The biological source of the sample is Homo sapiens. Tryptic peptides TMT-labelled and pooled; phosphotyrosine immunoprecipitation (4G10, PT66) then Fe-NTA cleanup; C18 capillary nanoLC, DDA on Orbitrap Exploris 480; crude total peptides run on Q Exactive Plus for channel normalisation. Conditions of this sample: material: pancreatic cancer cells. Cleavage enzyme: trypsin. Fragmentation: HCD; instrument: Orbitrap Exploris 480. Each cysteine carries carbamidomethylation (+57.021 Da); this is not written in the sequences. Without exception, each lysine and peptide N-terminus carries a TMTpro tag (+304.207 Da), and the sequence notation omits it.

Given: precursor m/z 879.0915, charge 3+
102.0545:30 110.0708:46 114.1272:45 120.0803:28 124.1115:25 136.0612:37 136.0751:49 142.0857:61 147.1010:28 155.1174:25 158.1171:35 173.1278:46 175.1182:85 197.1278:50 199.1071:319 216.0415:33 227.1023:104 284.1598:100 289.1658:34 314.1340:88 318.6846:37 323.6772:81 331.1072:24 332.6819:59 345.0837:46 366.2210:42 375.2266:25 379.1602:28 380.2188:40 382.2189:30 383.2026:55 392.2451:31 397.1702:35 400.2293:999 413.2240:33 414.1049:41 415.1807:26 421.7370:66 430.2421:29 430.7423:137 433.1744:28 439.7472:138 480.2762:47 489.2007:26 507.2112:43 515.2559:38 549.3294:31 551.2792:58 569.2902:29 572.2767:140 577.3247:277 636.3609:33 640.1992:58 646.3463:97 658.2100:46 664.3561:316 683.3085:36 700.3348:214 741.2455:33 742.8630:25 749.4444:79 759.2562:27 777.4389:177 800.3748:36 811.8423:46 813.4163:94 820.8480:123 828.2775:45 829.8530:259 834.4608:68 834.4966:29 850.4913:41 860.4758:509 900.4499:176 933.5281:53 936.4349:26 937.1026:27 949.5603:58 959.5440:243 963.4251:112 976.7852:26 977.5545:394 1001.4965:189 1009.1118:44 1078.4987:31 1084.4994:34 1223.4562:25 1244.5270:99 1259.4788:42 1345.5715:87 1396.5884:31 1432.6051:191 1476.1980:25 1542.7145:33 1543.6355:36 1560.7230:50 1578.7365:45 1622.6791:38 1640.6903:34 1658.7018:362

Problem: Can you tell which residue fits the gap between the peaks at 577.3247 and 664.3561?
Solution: The spacing comes out at 87.0314. That corresponds to serine (S), residue mass 87.0320.

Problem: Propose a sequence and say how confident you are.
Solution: SGQSLTVPESTY[Phospho]TSIQGDPQR [0.99]

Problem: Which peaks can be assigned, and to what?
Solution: immonium E = 102.0545, immonium Y = 136.0751, y1+ = 175.1182, internal VP = 197.1278, internal PE-CO = 199.1071, immonium Y(ph) = 216.0415, internal PE = 227.1023, internal PES = 314.1340, internal TY[Phospho] = 345.0837, y3-H2O+ = 382.2189, y3-NH3+ = 383.2026, b1+ = 392.2451, y3+ = 400.2293, internal PEST = 415.1807, y4+ = 515.2559, a3+ = 549.3294, y5+ = 572.2767, b3+ = 577.3247, a4+ = 636.3609, b4-H2O+ = 646.3463, internal PESTY[Phospho] = 658.2100, b4+ = 664.3561, y6-NH3+ = 683.3085, y6+ = 700.3348, a5+ = 749.4444, internal PESTY[Phospho]T = 759.2562, b5+ = 777.4389, y7+ = 813.4163, y14-H2O++ = 820.8480, y14++ = 829.8530, b6-H2O+ = 860.4758, y8+ = 900.4499, a7+ = 949.5603, b7-H2O+ = 959.5440, b7+ = 977.5545, y9+ = 1001.4965, y10+ = 1244.5270, y11+ = 1345.5715, y12+ = 1432.6051, y13-H2O+ = 1543.6355, y14-H2O+ = 1640.6903, y14+ = 1658.7018

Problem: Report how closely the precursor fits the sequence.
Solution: The theoretical m/z is 879.0906, which gives an error of +1.1 ppm.

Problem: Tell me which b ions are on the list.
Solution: b1, b3, b4, b5 and b7.

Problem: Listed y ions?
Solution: y1, y3, y4, y5, y6, y7, y8, y9, y10, y11, y12 and y14.